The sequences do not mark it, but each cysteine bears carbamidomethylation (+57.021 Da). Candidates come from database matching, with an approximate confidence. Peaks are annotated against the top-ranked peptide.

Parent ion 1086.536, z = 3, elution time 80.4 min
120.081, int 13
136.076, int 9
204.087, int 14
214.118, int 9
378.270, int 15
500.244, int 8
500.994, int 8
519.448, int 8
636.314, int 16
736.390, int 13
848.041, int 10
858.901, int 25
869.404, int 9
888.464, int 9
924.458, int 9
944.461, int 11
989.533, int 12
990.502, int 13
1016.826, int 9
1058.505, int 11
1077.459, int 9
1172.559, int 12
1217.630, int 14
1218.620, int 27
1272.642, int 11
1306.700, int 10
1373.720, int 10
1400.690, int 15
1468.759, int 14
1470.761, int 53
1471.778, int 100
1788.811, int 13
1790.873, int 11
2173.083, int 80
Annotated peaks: y7 = 888.46; y8 +T = 989.53; y10 +DL = 1217.63; y12 +GV = 1373.72; y13 +P = 1470.76; b4 = 500.24; b10 = 1058.51; b11 +N = 1172.56; b12++ +V = 636.31; b13 +E = 1400.69; b16++ +MNA = 858.90
Sequence: DLRN[+0.9840]VSTGDVNVEMNAAPGVDLTQLLNNMR
P(correct): 85%
Intensity explained: 31% | Protein's organism: Homo sapiens

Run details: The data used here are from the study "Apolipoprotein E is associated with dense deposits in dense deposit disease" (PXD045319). Sampled organism(s): Homo sapiens. Conditions of this sample: material: laser-microdissected glomeruli (FFPE kidney biopsy). The enzyme used for digestion was trypsin.